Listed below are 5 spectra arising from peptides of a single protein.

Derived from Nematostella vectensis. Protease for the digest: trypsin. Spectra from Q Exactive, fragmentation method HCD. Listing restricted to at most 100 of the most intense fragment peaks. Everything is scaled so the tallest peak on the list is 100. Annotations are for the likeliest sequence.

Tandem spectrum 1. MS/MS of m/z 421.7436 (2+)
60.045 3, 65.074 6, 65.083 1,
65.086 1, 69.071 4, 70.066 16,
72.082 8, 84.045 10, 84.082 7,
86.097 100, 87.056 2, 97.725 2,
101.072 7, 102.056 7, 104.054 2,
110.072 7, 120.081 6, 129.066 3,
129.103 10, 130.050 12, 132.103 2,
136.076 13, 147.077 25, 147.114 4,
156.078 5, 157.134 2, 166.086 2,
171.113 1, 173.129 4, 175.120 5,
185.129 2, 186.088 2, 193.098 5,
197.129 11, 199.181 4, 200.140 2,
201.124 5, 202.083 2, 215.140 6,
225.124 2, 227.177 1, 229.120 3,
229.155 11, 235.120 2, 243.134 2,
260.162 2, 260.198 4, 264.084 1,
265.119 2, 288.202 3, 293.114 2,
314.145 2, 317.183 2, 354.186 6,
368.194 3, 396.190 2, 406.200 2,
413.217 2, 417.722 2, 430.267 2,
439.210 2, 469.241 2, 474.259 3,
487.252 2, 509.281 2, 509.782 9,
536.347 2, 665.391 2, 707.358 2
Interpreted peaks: y1 +Q (147.077); y2 +L (260.162); y3 +G (317.183); y4 +I (430.267); b2 +AG (129.066); b4 +QG (314.145); b5 +V (413.217); y1-NH3 (130.050); y2-NH3 (243.134); b5-NH3 (396.190); a2 (101.072); internal IG (171.113); internal GQ (186.088); Imm-V (72.082); Imm-Q-NH3 (84.045); Imm-L/I (86.097)
Call: AGQGVIGLQ, 0.99

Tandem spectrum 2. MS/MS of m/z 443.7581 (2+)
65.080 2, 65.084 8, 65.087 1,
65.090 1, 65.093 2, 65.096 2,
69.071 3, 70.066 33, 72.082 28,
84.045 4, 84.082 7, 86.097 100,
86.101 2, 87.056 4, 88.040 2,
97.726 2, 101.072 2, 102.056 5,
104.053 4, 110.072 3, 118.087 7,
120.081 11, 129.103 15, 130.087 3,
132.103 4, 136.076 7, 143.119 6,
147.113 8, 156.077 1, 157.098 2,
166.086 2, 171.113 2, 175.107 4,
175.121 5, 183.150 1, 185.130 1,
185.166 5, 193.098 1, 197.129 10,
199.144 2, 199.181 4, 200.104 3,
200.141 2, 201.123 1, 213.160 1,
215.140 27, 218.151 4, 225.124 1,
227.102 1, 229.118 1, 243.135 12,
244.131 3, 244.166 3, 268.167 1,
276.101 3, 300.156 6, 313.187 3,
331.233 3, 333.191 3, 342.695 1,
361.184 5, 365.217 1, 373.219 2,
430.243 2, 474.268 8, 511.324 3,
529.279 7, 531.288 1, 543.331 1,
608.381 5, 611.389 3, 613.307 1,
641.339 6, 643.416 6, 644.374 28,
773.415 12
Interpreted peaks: y1 +R (175.121); y3 +GE (361.184); y4 +L (474.268); y6 +GI (644.374); y7 +E (773.415); b2 +IE (243.135); b3 +G (300.156); b2-H2O (225.124); a2 (215.140); internal GI-CO (143.119); internal GI (171.113); Imm-E-H2O (84.045); Imm-L/I (86.097); Imm-E (102.056)
Call: IEGILGER, 0.98

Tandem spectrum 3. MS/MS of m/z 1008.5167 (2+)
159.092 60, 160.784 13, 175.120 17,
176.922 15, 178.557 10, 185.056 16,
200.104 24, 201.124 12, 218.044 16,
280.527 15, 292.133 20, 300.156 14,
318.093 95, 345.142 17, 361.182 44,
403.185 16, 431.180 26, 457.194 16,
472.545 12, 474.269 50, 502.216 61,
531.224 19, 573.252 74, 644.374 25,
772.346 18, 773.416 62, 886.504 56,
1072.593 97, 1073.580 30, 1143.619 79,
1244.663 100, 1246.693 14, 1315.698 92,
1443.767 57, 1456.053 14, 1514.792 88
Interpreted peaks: y1 +R (175.120); y3 +GE (361.182); y4 +L (474.269); y6 +GI (644.374); y7 +E (773.416); y8 +I (886.504); y9 +W (1072.593); y10 +A (1143.619); y11 +T (1244.663); y12 +A (1315.698); y13 +Q (1443.767); y14 +A (1514.792); b3 +DSD (318.093); b4 +L (431.180); b5 +A (502.216); b6 +A (573.252); b8 +QA (772.346); b2-H2O (185.056); a4 (403.185); internal AQ (200.104); internal DLA (300.156); Imm-W (159.092)
Call: DSDLAAQATAWIEGILGER, 0.99

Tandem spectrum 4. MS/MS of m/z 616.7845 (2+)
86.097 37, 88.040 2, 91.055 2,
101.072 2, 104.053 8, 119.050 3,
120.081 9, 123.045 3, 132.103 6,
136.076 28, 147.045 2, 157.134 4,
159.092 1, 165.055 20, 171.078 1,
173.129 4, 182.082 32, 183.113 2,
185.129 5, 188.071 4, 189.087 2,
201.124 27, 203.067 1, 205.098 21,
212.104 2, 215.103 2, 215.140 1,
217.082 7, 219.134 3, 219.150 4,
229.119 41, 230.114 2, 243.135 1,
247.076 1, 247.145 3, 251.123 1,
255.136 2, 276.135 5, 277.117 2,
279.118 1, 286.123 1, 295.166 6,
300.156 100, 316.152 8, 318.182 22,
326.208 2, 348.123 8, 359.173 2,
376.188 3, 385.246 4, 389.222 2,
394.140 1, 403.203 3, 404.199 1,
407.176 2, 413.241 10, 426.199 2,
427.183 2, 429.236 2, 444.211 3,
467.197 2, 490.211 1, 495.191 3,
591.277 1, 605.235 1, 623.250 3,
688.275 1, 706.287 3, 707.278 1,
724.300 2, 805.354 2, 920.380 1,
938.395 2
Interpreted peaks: y1 +Y (182.082); y2 +L (295.166); b2 +TD (217.082); b3 +M (348.123); b4 +F (495.191); b5 +Q (623.250); b6 +T (724.300); b8 +VD (938.395); b5-H2O (605.235); b6-H2O (706.287); b6-NH3 (707.278); b7-H2O (805.354); b8-H2O (920.380); a2 (189.087); a4 (467.197); internal TVD (316.152); internal MFQ (407.176); internal TVDL (429.236); internal QTVD (444.211); Imm-L/I (86.097); Imm-D (88.040); Imm-Q (101.072); Imm-M (104.053); Imm-F (120.081); Imm-Y (136.076)
Call: TDMFQTVDLY, 0.99

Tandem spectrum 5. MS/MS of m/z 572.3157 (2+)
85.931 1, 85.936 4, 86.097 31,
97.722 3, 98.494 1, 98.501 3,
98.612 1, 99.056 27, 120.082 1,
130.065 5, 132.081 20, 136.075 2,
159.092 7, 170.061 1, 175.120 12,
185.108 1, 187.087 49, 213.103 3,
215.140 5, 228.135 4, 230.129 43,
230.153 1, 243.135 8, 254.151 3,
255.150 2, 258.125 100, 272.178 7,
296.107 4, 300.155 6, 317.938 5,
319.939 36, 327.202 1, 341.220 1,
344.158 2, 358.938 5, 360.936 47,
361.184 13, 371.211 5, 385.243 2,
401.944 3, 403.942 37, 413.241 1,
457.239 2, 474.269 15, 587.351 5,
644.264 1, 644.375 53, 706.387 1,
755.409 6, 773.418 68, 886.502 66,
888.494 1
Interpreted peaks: y1 +R (175.120); y3 +GE (361.184); y4 +L (474.269); y5 +I (587.351); y6 +G (644.375); y7 +E (773.418); y8 +I (886.502); b2 +AW (258.125); b3 +I (371.211); y3-NH3 (344.158); y4-NH3 (457.239); y7-H2O (755.409); a2 (230.129); internal IE-CO (215.140); internal IE (243.135); internal IEG (300.155); internal GILG (341.220); internal IEGI (413.241); Imm-L/I (86.097); Imm-W (159.092)
Call: AWIEGILGER, 0.99

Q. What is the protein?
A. Transgelin (NEMVEDRAFT_v1g161196, A7RPC0).

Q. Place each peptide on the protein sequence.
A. DSDLAAQATAWIEGILGER (23-41), AWIEGILGER (32-41), IEGILGER (34-41), TDMFQTVDLY (103-112), AGQGVIGLQ (160-168).

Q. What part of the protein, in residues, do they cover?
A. Coverage = 38/195 residues = 19%.